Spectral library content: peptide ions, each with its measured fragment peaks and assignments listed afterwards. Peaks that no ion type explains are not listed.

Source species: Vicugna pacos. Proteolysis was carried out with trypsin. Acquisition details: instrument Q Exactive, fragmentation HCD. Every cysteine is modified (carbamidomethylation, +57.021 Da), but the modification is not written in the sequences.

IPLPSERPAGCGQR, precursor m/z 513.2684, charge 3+
112.0870 134 imm(R-NH3)
157.0968 85 internal-PS-CO
157.1084 51 y1-H2O
158.0922 128 y1-NH3
167.0812 46 internal-PS-H2O
169.0969 41 internal-PA
175.1187 433 y1
183.1489 941 a2
185.0913 64 internal-PS
211.1437 338 b2
217.0813 55 internal-SE
226.1179 82 internal-PAG
451.2242 122 y8 2+
470.2339 96 internal-PSER
559.2614 207 y10 2+
598.7812 79 y11-H2O 2+
599.2759 196 y11-NH3 2+
607.7877 999 y11 2+
664.3302 161 y12 2+
712.8552 175 y13 2+
745.3401 350 y7
1013.4615 53 y9-NH3
1100.4851 81 y10-NH3
1197.5337 49 y11-NH3
Confidence: high, 99%

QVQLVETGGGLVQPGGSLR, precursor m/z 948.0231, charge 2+
158.0921 49 y1-NH3
175.1187 295 y1
183.1120 90 internal-SL-H2O
185.1646 42 internal-LV-CO
201.1233 61 internal-SL
211.1070 90 b2-NH3
212.1034 45 internal-PGG
213.1592 34 internal-LV
226.1183 64 internal-QP
228.1342 41 b2
242.1496 32 internal-QL
288.2015 31 y2
339.1655 999 b3-NH3
452.2497 413 b4-NH3
551.3184 193 b5-NH3
569.3013 67 y6-NH3
586.3302 394 y6
680.3568 37 b6-NH3
696.3743 34 y7-H2O
697.3629 52 y7-NH3
714.3902 151 y7
813.4680 107 y8
926.5425 61 y9
1198.6488 153 y13
1292.6792 34 b13-NH3
1327.6901 195 y14
Confidence: high, 99%

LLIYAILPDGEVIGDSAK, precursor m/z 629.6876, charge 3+
130.0858 268 y1-NH3
136.0754 645 imm(Y)
147.1125 356 y1
199.1799 559 a2
201.1225 380 y2-NH3
218.1487 196 y2
227.1750 634 b2
270.1076 305 internal-PDG
286.1396 171 internal-GEV
298.2110 236 internal-AIL
302.0977 196 internal-DGE
305.1820 349 y3
340.2590 219 b3
348.1915 999 internal-IYA
399.1511 360 internal-PDGE
461.2740 757 internal-LIYA
477.2288 764 y5
498.2212 219 internal-PDGEV
546.3647 93 a5
574.3574 388 b5
590.3111 645 y6
689.3803 300 y7
875.4427 289 y9
990.4695 241 y10
1087.5221 295 y11
Confidence: high, 99%